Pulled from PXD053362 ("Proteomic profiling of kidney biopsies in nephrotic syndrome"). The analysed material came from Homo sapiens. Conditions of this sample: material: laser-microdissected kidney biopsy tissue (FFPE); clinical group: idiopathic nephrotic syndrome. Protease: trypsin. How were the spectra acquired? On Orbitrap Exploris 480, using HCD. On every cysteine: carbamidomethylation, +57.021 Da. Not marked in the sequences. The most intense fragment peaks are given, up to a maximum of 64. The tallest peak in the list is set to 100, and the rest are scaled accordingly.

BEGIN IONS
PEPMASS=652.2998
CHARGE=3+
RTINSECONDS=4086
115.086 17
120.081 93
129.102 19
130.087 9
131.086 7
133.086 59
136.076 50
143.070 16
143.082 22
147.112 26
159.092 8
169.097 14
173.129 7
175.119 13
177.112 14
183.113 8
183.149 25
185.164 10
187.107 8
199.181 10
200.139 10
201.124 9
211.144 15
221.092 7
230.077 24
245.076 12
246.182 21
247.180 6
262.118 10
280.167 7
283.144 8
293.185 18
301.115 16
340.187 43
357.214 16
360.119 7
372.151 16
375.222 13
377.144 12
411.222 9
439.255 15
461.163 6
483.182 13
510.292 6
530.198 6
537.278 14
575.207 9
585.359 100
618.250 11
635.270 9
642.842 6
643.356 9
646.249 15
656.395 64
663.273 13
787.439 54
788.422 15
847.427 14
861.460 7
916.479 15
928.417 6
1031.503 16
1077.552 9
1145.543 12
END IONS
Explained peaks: y5 (585.36), imm F (120.08), y6 (656.40), y7 (787.44), imm Y (136.08), PIE internal (340.19), y1 (147.11), PI-CO internal (183.15), ND internal (230.08), b2 (143.08), y2 (246.18), y1-H2O (129.10), y5^2+ (293.19), a2 (115.09), y3-H2O (357.21), y9 (1031.50), AND internal (301.12), b4 (372.15), b7-NH3 (646.25), PIEV internal (439.26), y8 (916.48), PI internal (211.14), AP internal (169.10), b7 (663.27), y3 (375.22), b6-NH3 (483.18), DE internal (245.08), y10 (1145.54), FND internal (377.14), FN internal (262.12), y1-NH3 (130.09), APIE internal (411.22), GY internal (221.09)
Match: AANDAGYFNDEMAPIEVK, 99%
Chemical formula: C85H127N21O30S
Mass error: -0.1 ppm
Share of listed intensity explained: 71%
Bonds covered: 12 of 17
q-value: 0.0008
Taxon: Homo sapiens
Residues the ladder does not order: N3-D4, A5-Y7, P14-I15